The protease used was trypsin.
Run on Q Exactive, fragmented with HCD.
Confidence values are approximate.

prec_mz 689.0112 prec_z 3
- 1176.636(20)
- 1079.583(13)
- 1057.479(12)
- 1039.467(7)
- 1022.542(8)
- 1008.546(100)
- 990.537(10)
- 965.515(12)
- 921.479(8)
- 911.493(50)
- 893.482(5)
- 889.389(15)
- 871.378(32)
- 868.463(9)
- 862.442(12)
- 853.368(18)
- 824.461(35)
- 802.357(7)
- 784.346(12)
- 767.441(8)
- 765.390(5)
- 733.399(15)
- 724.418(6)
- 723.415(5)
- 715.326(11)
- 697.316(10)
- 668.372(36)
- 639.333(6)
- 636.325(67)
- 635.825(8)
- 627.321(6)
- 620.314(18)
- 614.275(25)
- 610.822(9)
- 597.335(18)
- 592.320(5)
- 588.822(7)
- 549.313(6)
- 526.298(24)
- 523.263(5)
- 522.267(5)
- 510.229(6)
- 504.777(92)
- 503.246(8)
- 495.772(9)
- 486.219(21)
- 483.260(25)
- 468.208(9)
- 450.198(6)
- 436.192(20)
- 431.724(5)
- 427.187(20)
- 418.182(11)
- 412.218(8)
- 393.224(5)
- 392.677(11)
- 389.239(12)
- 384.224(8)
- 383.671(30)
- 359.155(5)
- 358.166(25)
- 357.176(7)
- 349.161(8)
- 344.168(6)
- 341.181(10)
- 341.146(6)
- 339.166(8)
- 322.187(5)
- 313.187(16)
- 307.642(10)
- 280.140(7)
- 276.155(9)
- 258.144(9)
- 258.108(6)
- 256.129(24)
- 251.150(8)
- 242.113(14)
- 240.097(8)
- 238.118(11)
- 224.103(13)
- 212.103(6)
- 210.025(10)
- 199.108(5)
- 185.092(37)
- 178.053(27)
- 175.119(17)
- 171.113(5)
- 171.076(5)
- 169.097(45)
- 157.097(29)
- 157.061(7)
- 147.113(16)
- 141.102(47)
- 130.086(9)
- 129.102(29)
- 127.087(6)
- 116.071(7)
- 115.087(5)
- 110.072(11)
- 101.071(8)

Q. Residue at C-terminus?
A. The residue is lysine (K).

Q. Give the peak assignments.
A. 147.113 (y1 +K), 276.155 (y2 +E), 389.239 (y3 +L), 526.298 (y4 +H), 597.335 (y5 +A), 668.372 (y6 +A), 767.441 (y7 +V), 384.224 (y7++), 824.461 (y8 +G), 911.493 (y9 +S), 1008.546 (y10 +P), 504.777 (y10++), 1079.583 (y11 +A), 1176.636 (y12 +P), 588.822 (y12++), 169.097 (b2 +PA), 256.129 (b3 +S), 357.176 (b4 +T), 486.219 (b5 +E), 614.275 (b6 +Q), 715.326 (b7 +T), 802.357 (b8 +S), 889.389 (b9 +S), 1057.479 (b11 +PA), 129.102 (y1-H2O), 130.086 (y1-NH3), 258.144 (y2-H2O), 893.482 (y9-H2O), 990.537 (y10-H2O), 495.772 (y10-H2O++), 238.118 (b3-H2O), 339.166 (b4-H2O), 468.208 (b5-H2O), 697.316 (b7-H2O), 784.346 (b8-H2O), 871.378 (b9-H2O), 1039.467 (b11-H2O), 141.102 (a2), 157.097 (GV internal), 171.113 (VA internal), 185.092 (SP internal), 224.103 (PSG-H2O internal), 240.097 (EQ-H2O internal), 242.113 (PSG internal), 251.150 (HL internal), 258.108 (EQ internal), 280.140 (AAH internal), 322.187 (AHL internal), 341.146 (TEQ-H2O internal), 341.181 (PSGV internal), 359.155 (TEQ internal), 393.224 (AAHL internal), 412.218 (PSGVA internal), 101.071 (imm Q), 110.072 (imm H)

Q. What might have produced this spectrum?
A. PASTEQTSSPAPSGVAAHLEK (prob. 99%)

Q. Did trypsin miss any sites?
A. Missed cleavages: none.

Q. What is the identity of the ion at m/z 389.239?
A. The peak at m/z 389.239 is assigned to y3, which represents the last 3 residues (LEK), charge 1+.

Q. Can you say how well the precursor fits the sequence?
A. The theoretical value, m/z 689.0114, yields a relative error of -0.3 ppm.

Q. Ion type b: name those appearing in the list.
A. b2, b3, b4, b5, b6, b7, b8, b9 and b11.